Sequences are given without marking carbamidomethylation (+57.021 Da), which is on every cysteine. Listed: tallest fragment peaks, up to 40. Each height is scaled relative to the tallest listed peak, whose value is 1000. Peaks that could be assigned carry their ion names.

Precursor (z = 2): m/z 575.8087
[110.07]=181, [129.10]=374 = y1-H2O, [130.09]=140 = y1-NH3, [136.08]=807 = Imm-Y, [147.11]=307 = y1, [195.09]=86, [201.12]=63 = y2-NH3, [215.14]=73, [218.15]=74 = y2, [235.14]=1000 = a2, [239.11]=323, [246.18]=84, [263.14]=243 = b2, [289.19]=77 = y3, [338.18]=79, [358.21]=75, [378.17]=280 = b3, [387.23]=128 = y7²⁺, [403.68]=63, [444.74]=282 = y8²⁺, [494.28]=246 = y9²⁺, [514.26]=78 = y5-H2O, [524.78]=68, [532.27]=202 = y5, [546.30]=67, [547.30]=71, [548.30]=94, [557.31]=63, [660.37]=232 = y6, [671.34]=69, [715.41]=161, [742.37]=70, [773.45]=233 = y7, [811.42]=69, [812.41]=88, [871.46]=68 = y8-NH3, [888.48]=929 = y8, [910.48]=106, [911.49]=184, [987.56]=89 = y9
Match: YVDLKNEAAK
Probability: 0.99
Mods: none
Calculated monoisotopic mass: 1149.6030 Da
Mass error: -0.1 ppm
Backbone bonds with an ion: 8 of 9
From protein: Angiotensin-converting enzyme (ace2, E7F9E5)
Position in protein: 182-191
Taxon: Danio rerio
Observed mass: 1149.603 Da
Order not fixed by the main ion series: N6-E7

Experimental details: The sample originates from Danio rerio. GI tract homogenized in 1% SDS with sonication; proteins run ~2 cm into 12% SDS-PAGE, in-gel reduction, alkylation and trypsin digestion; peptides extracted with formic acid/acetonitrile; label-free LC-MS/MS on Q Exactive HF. The proteins were cleaved with trypsin. Acquired on Q Exactive HF with HCD.